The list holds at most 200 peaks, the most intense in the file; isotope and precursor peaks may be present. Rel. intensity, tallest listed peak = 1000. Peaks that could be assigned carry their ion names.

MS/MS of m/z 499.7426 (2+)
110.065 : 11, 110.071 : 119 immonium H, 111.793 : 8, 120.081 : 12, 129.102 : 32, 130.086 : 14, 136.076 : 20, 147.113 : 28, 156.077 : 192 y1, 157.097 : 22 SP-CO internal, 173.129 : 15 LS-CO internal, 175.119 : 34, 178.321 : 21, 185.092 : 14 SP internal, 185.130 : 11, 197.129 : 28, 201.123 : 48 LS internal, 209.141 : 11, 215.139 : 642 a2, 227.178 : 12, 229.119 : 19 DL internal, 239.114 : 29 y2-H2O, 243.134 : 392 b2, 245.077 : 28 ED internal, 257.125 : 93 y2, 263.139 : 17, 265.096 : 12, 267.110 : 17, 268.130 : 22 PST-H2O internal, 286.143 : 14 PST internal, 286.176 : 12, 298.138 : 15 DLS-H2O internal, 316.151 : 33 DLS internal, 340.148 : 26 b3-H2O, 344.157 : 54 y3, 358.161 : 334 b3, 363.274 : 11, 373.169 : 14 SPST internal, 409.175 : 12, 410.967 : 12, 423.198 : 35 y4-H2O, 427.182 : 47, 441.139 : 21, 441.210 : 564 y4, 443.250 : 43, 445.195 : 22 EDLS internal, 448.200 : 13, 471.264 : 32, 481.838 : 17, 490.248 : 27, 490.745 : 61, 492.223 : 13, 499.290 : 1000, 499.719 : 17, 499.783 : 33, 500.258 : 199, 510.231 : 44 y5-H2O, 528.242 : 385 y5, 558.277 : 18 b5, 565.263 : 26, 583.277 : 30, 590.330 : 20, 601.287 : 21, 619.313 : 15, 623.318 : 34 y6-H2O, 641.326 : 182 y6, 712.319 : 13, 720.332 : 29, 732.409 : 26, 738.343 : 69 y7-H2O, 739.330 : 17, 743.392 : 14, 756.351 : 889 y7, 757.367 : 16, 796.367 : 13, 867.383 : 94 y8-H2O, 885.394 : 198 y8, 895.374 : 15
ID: LEDLSPSTH (near certain, 99%)
PTMs: none; Elemental formula: C42H67N11O17; Explained intensity: 69%; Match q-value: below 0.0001; Cleavage: one end was not made by the enzyme; Order taken from the database: none

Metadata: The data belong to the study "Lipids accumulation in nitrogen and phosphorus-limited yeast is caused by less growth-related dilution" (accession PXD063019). The study covers Yarrowia lipolytica and Rhodotorula toruloides. Sample details: strain: IFO0880; material: cells; method: label-free data-dependent acquisition, Orbitrap Fusion Lumos. Proteins were digested with trypsin. Ions fragmented via HCD.